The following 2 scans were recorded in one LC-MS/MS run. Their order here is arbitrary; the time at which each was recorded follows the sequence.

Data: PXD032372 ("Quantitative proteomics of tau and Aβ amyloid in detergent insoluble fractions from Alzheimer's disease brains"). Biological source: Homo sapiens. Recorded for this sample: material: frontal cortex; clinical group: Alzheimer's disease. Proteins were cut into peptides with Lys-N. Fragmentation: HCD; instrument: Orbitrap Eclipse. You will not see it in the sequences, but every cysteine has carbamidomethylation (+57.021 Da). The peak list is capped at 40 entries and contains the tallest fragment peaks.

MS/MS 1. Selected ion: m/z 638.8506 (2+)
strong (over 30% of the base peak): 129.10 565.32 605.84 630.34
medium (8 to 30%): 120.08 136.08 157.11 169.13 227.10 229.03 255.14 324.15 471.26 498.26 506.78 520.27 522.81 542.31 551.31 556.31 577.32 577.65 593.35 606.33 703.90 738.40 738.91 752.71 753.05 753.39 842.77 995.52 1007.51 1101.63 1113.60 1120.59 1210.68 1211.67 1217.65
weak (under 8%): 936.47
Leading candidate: RIAGLCNRAVF
Conf.: confident
Fragment assignments: 606.33: y5, 936.47: y8, 1007.51: y9, 1120.59: y10, 471.26: b8++, 506.78: b9++, 556.31: b10++, 995.52: b9-NH3, 498.26: b9-NH3++, 630.34: precursor-NH3++, 120.08: imm(F)
Retention time: 50.3 min

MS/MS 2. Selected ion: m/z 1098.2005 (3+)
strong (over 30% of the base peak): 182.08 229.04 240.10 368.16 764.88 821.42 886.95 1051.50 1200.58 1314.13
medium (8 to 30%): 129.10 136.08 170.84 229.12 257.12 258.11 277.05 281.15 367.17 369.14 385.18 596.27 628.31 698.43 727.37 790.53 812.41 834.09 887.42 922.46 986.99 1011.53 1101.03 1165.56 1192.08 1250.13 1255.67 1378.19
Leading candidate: KDINKVAEDLESEGLMAEEVQAVQQQEVY
Conf.: confident
Fragment assignments: 182.08: y1, 281.15: y2, 698.43: b6, 1255.67: b11, 764.88: b14++, 821.42: b15++, 886.95: b16++, 922.46: b17++, 986.99: b18++, 1051.50: b19++, 1101.03: b20++, 1200.58: b22++, 1250.13: b23++, 1314.13: b24++, 1378.19: b25++, 727.37: b13-H2O++, 812.41: b15-H2O++, 1192.08: b22-NH3++, 229.12: internal DI, 240.10: internal QE-H2O, 257.12: internal QQ, 258.11: internal QE, 385.18: internal QQQ, 136.08: imm(Y)
Retention time: 100.1 min